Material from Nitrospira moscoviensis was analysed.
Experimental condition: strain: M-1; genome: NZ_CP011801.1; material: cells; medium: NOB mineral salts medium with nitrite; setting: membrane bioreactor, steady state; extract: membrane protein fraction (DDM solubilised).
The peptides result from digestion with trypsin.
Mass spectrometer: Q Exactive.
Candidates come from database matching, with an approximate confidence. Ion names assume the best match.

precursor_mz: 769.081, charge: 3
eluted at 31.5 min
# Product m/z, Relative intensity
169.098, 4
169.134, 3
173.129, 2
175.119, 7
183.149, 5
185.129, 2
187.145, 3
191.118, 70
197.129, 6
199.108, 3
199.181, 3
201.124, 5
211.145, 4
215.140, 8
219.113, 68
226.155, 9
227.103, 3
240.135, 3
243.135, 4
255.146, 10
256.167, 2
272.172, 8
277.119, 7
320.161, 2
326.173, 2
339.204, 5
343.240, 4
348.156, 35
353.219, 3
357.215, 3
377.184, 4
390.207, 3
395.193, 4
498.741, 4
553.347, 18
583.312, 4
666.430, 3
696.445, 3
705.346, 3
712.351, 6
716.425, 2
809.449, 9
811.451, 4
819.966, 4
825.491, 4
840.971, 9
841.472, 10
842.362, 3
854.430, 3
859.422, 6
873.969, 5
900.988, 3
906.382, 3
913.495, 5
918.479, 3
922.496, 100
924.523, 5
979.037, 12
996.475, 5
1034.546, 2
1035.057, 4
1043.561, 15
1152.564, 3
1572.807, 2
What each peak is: y1 +R at 175.12; y3 +TN at 390.21; y6 +GHQ at 712.35; y7 +F at 859.42; y8 +H at 996.48; y8++ at 498.74; y10 +GV at 1152.56; y15++ at 854.43; y16++ +K at 918.48; b3 +GVV at 256.17; b4 +T at 357.22; b4-H2O at 339.20
Assignment: GVVTIKELLEAGVHFGHQTNR
Assignment confidence: 0.90
Mods: none; Molecular formula: C102H165N31O30; Monoisotopic mass: 2304.2339 Da; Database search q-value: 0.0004; Protein: Small ribosomal subunit protein uS2 (rpsB, A0A0K2GB56); Location: 2-22; Protein's organism: Nitrospira moscoviensis; Precursor neutral mass: 2304.221 Da